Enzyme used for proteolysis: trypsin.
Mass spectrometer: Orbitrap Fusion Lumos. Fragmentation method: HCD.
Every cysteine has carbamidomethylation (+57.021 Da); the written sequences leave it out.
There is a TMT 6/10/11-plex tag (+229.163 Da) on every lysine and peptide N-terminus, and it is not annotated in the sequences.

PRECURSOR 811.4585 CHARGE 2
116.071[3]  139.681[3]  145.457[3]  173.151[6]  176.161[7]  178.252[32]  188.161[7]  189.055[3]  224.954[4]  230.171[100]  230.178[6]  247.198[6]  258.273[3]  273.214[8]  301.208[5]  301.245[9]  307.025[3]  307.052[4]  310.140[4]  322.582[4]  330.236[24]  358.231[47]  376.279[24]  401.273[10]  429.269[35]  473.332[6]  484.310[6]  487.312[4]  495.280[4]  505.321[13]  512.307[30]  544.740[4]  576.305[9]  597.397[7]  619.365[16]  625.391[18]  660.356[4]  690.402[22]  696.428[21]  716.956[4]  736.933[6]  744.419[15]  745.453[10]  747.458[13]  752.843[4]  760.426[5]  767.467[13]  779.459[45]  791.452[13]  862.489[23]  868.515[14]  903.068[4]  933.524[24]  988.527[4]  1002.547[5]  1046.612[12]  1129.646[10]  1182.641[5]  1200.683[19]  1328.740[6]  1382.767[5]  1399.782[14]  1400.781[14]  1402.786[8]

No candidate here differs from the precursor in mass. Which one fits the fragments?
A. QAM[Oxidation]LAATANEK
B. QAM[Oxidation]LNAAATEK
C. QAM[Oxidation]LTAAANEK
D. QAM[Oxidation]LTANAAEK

A, i.e. QAM[Oxidation]LAATANEK.

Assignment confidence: 99%
Explained peaks: [(230.171, "intact tag"), (330.236, "a1"), (358.231, "b1"), (376.279, "y1"), (401.273, "a2"), (429.269, "b2"), (487.312, "y2-H2O"), (505.321, "y2"), (512.307, "b3-CH4SO"), (576.305, "b3"), (619.365, "y3"), (625.391, "b4-CH4SO"), (690.402, "y4"), (696.428, "b5-CH4SO"), (760.426, "b5"), (767.467, "b6-CH4SO"), (779.459, "prec-CH4SO++"), (791.452, "y5"), (862.489, "y6"), (868.515, "b7-CH4SO"), (933.524, "y7"), (1046.612, "y8"), (1129.646, "y9-CH4SO"), (1182.641, "b10-CH4SO"), (1200.683, "y10-CH4SO")]